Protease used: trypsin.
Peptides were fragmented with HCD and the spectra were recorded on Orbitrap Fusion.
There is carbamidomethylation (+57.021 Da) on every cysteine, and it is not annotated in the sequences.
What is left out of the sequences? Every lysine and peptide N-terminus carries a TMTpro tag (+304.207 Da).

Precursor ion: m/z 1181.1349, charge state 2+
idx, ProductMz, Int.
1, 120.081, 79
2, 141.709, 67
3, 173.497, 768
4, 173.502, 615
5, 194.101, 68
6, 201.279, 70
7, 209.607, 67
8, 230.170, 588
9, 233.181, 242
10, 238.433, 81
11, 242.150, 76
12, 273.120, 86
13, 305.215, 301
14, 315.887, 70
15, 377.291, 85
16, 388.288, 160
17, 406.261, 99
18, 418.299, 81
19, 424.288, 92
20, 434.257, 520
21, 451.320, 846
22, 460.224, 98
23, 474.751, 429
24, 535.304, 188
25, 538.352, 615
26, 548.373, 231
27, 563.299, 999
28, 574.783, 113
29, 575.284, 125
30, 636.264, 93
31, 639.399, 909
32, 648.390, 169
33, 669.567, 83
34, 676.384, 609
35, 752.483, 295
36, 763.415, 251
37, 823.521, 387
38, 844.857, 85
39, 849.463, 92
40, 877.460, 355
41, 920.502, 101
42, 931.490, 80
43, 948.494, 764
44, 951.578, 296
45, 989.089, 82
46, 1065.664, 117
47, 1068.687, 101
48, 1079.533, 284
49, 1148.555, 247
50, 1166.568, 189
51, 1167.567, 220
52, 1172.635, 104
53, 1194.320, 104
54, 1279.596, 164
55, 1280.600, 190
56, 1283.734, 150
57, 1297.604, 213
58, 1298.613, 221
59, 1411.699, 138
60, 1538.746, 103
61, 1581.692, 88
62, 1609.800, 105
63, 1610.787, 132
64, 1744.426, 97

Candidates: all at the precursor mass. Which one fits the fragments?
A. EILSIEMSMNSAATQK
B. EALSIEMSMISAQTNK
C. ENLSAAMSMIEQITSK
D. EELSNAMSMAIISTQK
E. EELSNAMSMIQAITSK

Candidate E, EELSNAMSMIQAITSK. b and y ions matched to peaks: 3 for A, 2 for B, 6 for C, 10 for D and 17 for E.

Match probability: 99%
Identified fragments: y1 at 451.320 | y2 at 538.352 | y3 at 639.399 | y4 at 752.483 | y5 at 823.521 | y6 at 951.578 | b1 at 434.257 | b2 at 563.299 | b3 at 676.384 | b4 at 763.415 | b5 at 877.460 | b6 at 948.494 | b7 at 1079.533 | b8 at 1166.568 | b9 at 1297.604 | b11 at 1538.746 | b12 at 1609.800 | b8-H2O at 1148.555 | b9-H2O at 1279.596 | a1 at 406.261 | a2 at 535.304 | a3 at 648.390 | a5 at 849.463 | a6 at 920.502 | internal IQ at 242.150 | internal SNA at 273.120 | internal SMIQ at 460.224 | intact tag at 305.215 | b8 isotope at 1167.567 | b9-H2O isotope at 1280.600 | b9 isotope at 1298.613